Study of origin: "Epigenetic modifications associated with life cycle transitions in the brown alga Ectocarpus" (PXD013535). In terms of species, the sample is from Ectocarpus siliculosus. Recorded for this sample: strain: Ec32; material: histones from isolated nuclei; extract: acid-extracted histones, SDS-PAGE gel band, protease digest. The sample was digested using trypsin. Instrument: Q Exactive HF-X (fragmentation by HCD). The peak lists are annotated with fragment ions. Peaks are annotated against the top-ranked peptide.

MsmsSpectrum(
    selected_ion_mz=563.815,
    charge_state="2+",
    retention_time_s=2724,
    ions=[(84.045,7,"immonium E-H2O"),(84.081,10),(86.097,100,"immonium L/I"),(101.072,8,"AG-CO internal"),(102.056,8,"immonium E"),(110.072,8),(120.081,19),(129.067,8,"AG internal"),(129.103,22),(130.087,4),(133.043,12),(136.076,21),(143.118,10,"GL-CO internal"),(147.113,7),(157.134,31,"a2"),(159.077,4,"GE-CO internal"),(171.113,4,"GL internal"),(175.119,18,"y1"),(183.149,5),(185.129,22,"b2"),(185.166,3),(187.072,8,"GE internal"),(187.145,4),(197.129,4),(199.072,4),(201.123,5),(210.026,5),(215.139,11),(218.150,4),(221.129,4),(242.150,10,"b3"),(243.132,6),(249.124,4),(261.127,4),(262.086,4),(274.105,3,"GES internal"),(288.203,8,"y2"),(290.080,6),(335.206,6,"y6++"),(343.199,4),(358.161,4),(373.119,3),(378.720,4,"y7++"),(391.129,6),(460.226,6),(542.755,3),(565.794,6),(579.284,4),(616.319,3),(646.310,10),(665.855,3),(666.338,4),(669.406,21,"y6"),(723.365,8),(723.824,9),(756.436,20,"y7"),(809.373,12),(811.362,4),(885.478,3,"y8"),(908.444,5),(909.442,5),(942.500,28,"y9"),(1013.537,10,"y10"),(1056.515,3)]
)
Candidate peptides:
1. LAGESPNGLLR | 99%
Modifications: none; Molecular formula: C48H83N15O16; Calculated monoisotopic mass: 1125.6142 Da; Explained intensity: 55%; Backbone bonds with an ion: 7 of 10; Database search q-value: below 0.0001; Source protein: Clathrin heavy chain (CHC, D7FWD1); Position in protein: 372-382; Precursor neutral mass: 1125.615 Da; Stretches of unproven order: P6-L9